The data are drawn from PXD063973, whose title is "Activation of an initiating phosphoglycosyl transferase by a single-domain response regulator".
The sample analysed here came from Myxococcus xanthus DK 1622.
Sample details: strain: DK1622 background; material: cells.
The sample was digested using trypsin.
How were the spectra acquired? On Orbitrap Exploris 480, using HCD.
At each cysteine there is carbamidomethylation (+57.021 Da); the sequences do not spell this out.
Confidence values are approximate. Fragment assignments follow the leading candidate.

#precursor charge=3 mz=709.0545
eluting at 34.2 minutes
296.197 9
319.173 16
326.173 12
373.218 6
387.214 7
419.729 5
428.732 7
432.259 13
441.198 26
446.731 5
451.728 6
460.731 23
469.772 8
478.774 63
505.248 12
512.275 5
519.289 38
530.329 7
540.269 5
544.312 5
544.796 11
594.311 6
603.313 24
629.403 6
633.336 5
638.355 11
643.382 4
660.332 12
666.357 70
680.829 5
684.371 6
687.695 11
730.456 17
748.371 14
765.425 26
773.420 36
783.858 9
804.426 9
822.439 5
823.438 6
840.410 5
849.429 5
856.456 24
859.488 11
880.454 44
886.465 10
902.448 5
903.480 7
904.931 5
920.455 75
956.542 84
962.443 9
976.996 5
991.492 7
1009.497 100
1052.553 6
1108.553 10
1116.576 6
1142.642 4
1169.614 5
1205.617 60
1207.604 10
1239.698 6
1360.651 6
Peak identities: 530.329 y4+, 629.403 y5+, 859.488 y7+, 956.542 y8+, 478.774 y8++, 1142.642 y10+, 1239.698 y11+, 544.312 b5+, 643.382 b6+, 886.465 b8+, 1169.614 b11+, 469.772 y8-H2O++, 296.197 int. PVV, 326.173 int. VPE, 638.355 int. PVVVNE
Possible sequences:
#1 FTPVVVNEPSVPETVEILR - 0.99
Precursor error: -2.4 ppm
Share of listed intensity explained: 23%
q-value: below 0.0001
From protein: ClpA/B family protein (MXAN_4178, Q1D4S0)
Location: 428-446
Organism: Myxococcus xanthus
Neutral mass: 2124.142 Da